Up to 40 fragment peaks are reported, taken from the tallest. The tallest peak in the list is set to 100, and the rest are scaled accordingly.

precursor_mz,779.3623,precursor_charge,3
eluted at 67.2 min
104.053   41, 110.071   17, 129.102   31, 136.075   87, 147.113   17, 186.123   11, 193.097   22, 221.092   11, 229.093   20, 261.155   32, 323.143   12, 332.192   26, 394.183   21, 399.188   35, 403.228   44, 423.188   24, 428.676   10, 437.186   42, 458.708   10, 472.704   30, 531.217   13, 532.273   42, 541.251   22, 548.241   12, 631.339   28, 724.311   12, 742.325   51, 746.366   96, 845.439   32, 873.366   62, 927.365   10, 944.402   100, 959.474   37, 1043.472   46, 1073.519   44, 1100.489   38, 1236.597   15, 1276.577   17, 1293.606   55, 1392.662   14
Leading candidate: AGGHAFSNMAVGYNNVDVEAANK
Confidence in the match: very strong
Calculated mass: 2335.0651 Da
Precursor mass error: -0.0 ppm
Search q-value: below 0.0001
From protein: glycerate dehydrogenase (AXG93_3384s1960, A0A176WGK2)
Protein's organism: Marchantia polymorpha
Observed mass: 2335.065 Da
Order not shown by the fragments: A1-H4, S7-N8
Explained peaks: M immonium (104.05), H immonium (110.07), y1-H2O (129.10), Y immonium (136.08), y1 (147.11), int. GY-CO (193.10), int. GY (221.09), int. NN (229.09), y2 (261.16), b4 (323.14), y3 (332.19), b5 (394.18), y4 (403.23), b9-NH3^2+ (428.68), b9^2+ (437.19), b10^2+ (472.70), y5 (532.27), b6 (541.25), y6 (631.34), b8-H2O (724.31), b8 (742.33), y7 (746.37), y8 (845.44), b9 (873.37), b10 (944.40), y9 (959.47), b11 (1043.47), y10 (1073.52), b12 (1100.49), y12-NH3 (1276.58), y12 (1293.61), y13 (1392.66)

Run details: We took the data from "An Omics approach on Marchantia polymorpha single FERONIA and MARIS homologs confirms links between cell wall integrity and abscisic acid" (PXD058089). Taxon: Marchantia polymorpha. Experimental condition: run type: fraction series; material: thallus with rhizoids; pooled conditions: Tak-1, Tak-2, Mpfer-1, Mpmri-1; extract: strong cation exchange fractionation; fraction: SCX fraction 8. Enzyme: trypsin. These are HCD spectra acquired on Q Exactive Plus.